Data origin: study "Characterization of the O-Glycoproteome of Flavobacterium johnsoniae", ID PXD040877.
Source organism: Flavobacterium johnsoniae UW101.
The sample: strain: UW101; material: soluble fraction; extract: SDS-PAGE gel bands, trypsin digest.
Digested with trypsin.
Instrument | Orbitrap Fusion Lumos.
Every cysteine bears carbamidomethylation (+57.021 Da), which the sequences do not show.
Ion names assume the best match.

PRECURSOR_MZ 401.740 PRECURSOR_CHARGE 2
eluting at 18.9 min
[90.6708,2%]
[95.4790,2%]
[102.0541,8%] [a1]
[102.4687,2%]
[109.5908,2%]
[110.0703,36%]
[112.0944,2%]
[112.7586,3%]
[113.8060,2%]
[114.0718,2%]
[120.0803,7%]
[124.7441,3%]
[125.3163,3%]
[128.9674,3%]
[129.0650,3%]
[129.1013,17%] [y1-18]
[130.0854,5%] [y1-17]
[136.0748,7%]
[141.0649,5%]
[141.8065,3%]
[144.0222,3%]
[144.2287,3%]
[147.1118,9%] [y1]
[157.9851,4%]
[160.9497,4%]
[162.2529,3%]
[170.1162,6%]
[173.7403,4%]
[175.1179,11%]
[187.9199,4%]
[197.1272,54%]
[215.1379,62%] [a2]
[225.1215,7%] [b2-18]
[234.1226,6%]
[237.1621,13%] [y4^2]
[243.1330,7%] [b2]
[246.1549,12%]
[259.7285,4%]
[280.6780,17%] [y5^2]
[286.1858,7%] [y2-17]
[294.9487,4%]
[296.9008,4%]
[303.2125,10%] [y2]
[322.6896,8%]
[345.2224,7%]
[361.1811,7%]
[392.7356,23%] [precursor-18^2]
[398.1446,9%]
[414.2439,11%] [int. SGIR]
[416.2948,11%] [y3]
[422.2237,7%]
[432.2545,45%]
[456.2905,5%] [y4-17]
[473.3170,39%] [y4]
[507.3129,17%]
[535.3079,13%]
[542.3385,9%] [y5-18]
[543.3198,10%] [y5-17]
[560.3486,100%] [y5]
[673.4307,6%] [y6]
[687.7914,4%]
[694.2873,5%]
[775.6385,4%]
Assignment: ELSGIRK
ID confidence: confident
Modified residues: none
Molecular formula: C34H63N11O11
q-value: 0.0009
Species: Flavobacterium johnsoniae
Neutral mass: 801.465 Da
Stretches of unproven order: none